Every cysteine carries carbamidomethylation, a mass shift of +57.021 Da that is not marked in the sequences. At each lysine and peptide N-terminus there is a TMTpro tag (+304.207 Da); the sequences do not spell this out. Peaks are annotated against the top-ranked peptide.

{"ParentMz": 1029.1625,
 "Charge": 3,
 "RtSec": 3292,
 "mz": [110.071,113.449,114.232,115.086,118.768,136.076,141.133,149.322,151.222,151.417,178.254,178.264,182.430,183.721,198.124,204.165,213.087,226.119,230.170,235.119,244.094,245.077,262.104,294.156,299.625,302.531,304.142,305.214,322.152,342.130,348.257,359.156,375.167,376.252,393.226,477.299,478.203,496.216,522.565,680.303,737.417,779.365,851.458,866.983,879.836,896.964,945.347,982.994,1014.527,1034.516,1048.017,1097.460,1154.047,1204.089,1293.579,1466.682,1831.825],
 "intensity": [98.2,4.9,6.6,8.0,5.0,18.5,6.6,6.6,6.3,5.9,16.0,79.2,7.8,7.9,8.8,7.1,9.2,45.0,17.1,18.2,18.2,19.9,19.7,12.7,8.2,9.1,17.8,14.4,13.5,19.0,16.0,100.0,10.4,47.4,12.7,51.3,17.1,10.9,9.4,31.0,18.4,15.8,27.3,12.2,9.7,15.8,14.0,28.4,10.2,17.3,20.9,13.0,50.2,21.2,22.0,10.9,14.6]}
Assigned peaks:
  262.104 y2 +QD
  359.156 y3 +P
  496.216 y4 +H
  680.303 y6 +PS
  779.365 y7 +V
  376.252 b1 +A
  477.299 b2 +T
  737.417 b4 +PY
  851.458 b5 +N
  1014.527 b6 +Y
  896.964 b13++
  1048.017 b16++ +GNM
  1154.047 b18++ +PD
  244.094 y2-H2O
  245.077 y2-NH3
  342.130 y3-NH3
  478.203 y4-H2O
  348.257 a1
  198.124 internal PQ-CO
  213.087 internal PD
  226.119 internal PQ
  235.119 internal HP
  304.142 internal PSH-H2O
  322.152 internal PSH
  375.167 internal PYN
  110.071 Imm-H
  136.076 Imm-Y
  305.214 cleaved tag
Matches:
#1 ATPYNYPVPVRDDGNMPDVPSHPQD [confident, 99%]
Molecular formula: C129[13C]7H202N34[15N]2O44S | Calculated monoisotopic mass: 3084.4572 Da | Mass error: +2.7 ppm | Share of listed intensity explained: 66% | Bonds covered: 12 of 24 | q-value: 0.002 | Organism: Mus musculus | Observed mass: 3084.466 Da | Residues the ladder does not order: P3-Y4, P7-D13, G14-M16, P17-D18, P20-S21, Q24-D25

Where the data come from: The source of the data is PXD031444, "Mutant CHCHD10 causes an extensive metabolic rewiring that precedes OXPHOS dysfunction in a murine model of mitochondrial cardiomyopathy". Sample organism: Mus musculus. Proteins were digested with trypsin. Instrument and fragmentation method: Orbitrap Fusion Lumos, HCD.